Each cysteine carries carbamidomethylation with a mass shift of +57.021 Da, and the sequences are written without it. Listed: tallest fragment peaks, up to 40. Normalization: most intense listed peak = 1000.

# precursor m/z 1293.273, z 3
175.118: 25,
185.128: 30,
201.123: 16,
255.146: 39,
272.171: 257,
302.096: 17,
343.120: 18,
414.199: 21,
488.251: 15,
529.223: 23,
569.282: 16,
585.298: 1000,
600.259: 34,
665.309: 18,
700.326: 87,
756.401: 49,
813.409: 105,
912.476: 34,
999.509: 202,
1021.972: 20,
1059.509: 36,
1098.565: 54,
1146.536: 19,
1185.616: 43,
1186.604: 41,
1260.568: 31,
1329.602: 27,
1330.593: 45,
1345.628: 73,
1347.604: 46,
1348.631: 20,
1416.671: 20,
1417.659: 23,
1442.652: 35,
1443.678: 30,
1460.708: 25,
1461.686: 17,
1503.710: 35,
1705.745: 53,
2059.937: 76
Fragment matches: {"175.118": "y1 +R", "272.171": "y2 +P", "488.251": "y4 +SE", "585.298": "y5 +P", "700.326": "y6 +D", "813.409": "y7 +L", "912.476": "y8 +V", "999.509": "y9 +S", "1098.565": "y10 +V", "1185.616": "y11 +S", "1345.628": "y12 +C", "1416.671": "y13 +A", "1503.710": "y14 +S", "1705.745": "y16 +SD", "185.128": "b2 +IA", "756.401": "b7", "1059.509": "b10 +STD", "1146.536": "b11 +S", "1260.568": "b12 +N", "1347.604": "b13 +S", "1460.708": "b14 +I", "2059.937": "b20", "255.146": "y2-NH3", "1329.602": "b13-H2O", "1330.593": "b13-NH3", "665.309": "b13-H2O++", "1443.678": "b14-NH3", "1021.972": "b20-NH3++", "201.123": "internal LS", "302.096": "internal GED", "414.199": "internal DLNA"}
Putative IDs: {"IALSYAHSTDSNSIGEDLNALSDSACSVSVLDPSEPR": 0.99}
PTMs: only the fixed ones
Share of listed intensity explained: 92%
Bonds covered: 22 of 36
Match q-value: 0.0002

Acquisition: Digestion protease: trypsin. The mass spectrometer used for acquisition was Orbitrap Fusion Lumos.